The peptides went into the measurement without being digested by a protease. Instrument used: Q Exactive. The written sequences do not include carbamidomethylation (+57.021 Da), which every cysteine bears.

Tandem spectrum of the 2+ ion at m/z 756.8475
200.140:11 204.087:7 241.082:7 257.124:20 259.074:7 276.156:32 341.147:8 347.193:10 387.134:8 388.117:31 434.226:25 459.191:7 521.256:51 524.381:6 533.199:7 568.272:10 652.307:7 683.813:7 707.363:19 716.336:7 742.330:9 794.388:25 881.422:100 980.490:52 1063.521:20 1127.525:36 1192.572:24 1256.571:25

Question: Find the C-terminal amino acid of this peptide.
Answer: E, that is, glutamate.

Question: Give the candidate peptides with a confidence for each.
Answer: GAQEM[Oxidation]VSSSVSSAKE [99%]

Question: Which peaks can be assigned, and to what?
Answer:
int AK: 200.140
b3: 257.124
y2: 276.156
y3: 347.193
y4: 434.226
y5: 521.256
b5: 533.199
b6-CH4SO: 568.272
y13-H2O²⁺: 683.813
y7: 707.363
y8: 794.388
y9: 881.422
y10: 980.490
y11-CH4SO: 1063.521
y11: 1127.525
y12-CH4SO: 1192.572
y12: 1256.571

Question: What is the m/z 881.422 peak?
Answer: The peak at m/z 881.422 is y9: the last 9 residues (SSSVSSAKE), charge 1+.

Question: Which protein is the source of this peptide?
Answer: Perilipin-3 (Plin3, Q9DBG5, Mus musculus), residues 131 to 145.

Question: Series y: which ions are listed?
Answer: y2, y3, y4, y5, y7, y8, y9, y10, y11 and y12.